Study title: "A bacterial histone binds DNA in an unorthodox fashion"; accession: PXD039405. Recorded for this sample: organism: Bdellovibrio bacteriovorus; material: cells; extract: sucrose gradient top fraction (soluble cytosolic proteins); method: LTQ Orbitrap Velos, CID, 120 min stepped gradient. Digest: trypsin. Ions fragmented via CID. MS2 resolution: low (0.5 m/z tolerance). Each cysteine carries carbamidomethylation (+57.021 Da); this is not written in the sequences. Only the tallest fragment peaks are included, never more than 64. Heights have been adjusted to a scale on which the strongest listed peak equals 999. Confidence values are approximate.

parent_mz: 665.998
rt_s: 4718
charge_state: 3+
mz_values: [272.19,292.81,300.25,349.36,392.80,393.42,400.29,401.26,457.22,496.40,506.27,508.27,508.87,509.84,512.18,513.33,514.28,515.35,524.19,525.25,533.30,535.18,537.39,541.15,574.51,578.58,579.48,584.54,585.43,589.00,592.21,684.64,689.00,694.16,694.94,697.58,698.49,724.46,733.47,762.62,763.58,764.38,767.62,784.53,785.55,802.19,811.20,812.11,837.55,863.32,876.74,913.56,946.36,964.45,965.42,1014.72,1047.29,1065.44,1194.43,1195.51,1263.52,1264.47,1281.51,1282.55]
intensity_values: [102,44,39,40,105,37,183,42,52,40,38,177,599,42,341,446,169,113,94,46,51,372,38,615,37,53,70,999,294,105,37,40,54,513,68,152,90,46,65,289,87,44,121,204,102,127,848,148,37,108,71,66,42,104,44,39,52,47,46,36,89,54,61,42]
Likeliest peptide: EDMPHGDVTTESLALKPR - near certain, 99%
Mods: none
Molecular formula: C84H138N24O30S
Calculated mass: 1994.9731 Da
Share of listed intensity explained: 73%
Cleavages seen: 11 of 17
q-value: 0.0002
Source protein: Probable nicotinate-nucleotide pyrophosphorylase [carboxylating] (B9G79_05505, A0A1Z3N6E7)
Location: 13-30
Precursor neutral mass: 1994.972 Da
Residues whose order the peaks leave open: E1-M3, G6-T9, P17-R18
What each peak is: y2 = 272.19, y3 = 400.29, y4 = 513.33, y5 = 584.54, y5++ = 292.81, y6 = 697.58, y6++ = 349.36, y7 = 784.53, y7++ = 392.80, y8 = 913.56, y9 = 1014.72, y9++ = 508.27, y13++ = 694.16, y14++ = 762.62, y14+++ = 508.87, y15++ = 811.20, y15+++ = 541.15, y4-NH3 = 496.40, y15-H2O++ = 802.19, b5-H2O = 592.21, b9-H2O = 964.45, b10-H2O = 1065.44, b10-H2O++ = 533.30, b12-H2O = 1281.51, b14-H2O++ = 733.47, b8-H2O or b16++ = 863.32, y3 iso1 = 401.26, y4 iso1 = 514.28, y5 iso1 = 585.43, y6 iso1 = 698.49, y7 iso1 = 785.55, b9-H2O iso1 = 965.42, b12-H2O iso1 = 1282.55